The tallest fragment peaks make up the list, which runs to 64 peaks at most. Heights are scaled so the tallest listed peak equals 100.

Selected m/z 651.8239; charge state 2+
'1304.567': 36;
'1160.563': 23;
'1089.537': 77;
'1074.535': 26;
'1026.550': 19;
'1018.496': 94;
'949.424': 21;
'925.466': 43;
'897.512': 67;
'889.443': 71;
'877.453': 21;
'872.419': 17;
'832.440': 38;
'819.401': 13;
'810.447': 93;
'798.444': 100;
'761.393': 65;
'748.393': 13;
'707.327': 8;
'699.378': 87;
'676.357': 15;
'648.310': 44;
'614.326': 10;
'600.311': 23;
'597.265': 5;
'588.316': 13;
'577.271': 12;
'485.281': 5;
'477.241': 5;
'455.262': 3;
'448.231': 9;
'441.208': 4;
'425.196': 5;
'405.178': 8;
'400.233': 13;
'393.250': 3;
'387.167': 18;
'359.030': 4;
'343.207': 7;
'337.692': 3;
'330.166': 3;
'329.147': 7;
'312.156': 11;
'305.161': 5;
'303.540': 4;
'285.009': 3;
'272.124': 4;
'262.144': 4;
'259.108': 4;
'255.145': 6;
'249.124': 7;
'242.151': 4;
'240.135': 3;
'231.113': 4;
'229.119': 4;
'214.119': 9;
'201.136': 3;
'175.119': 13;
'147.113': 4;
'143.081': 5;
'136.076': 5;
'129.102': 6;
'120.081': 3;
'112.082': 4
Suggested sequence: AAAAEQLAEWSR, 99%
Modifications: none
Mass error: -2.4 ppm
Bonds covered: 8 of 11
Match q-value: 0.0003
Source protein: SRP54-type proteins GTP-binding domain-containing protein (CHLRE_05g241450v5, A0A2K3DT85)
Location: 203-214
Species: Chlamydomonas reinhardtii
Precursor neutral mass: 1301.633 Da
Marked peaks: 143.08 b2, 175.12 y1, 214.12 b3, 272.12 internal-AAE, 329.15 internal-AEQ, 387.17 internal-AEW, 448.23 y3, 577.27 y4, 648.31 y5, 761.39 y6, 872.42 y7-NH3, 1018.50 y8, 1089.54 y9, 1160.56 y10
Likely co-fragmented peptide: EFQVVVAEGAPR/2 at m/z 651.35, with 343.21 y3, 400.23 y4, 405.18 b3, 600.31 y6, 699.38 y7, 798.44 y8, 897.51 y9

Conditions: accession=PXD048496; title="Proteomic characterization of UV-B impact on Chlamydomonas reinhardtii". The specimen is from Chlamydomonas reinhardtii. The study examines how UV-B exposure changes the proteome of the green alga Chlamydomonas reinhardtii, with attention to photoprotection and light-harvesting complex proteins. Cells were exposed to UV-B or kept under a UV-B-blocking filter, both under dim white light, for 16 h, in three biological replicates each. The enzyme used for digestion was trypsin. Acquired on Q Exactive HF.